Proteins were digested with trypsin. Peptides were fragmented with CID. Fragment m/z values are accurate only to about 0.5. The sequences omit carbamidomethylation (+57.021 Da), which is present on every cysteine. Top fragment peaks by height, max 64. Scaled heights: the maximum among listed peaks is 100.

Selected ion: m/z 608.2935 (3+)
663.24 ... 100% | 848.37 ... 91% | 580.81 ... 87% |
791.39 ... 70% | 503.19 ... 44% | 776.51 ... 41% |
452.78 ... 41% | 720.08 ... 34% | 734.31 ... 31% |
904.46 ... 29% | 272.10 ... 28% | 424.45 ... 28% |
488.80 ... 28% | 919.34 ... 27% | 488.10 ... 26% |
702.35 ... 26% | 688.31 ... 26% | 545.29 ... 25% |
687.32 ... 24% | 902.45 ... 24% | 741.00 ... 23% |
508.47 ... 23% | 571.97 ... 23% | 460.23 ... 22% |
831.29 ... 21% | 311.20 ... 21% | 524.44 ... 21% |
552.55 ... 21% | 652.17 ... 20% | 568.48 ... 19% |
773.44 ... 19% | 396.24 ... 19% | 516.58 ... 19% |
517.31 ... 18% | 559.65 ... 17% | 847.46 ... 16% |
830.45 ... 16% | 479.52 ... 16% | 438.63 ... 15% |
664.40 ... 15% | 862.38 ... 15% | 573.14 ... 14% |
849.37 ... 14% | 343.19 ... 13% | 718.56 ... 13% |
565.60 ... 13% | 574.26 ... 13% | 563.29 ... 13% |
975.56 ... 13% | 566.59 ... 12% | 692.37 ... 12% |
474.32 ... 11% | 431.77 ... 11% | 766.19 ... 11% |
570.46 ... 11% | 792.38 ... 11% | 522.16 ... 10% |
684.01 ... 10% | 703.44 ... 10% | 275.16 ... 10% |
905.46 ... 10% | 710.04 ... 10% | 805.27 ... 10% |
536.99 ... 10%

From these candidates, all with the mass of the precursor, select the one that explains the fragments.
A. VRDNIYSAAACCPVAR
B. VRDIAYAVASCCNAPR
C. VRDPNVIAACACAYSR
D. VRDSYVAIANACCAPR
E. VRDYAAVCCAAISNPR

The answer is VRDSYVAIANACCAPR, option D. Compare the matched b and y ions: 9 for A, 8 for B, 4 for C, 24 for D and 5 for E.

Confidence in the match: almost certain
Fragment assignments:
y2: 272.10
b5++: 311.20
y3: 343.19
b7++: 396.24
b8++: 452.78
y8++: 460.23
y4: 503.19
b10++: 545.29
b11++: 580.81
y5: 663.24
y5 iso1: 664.40
a6: 692.37
b6-H2O: 702.35
b6-H2O iso1: 703.44
y6: 734.31
b13++: 741.00
b14++: 776.51
b7: 791.39
b7 iso1: 792.38
y7-NH3: 831.29
y7: 848.37
y7 iso1: 849.37
y15++: 862.38
b8: 904.46
b8 iso1: 905.46
y8: 919.34
b9: 975.56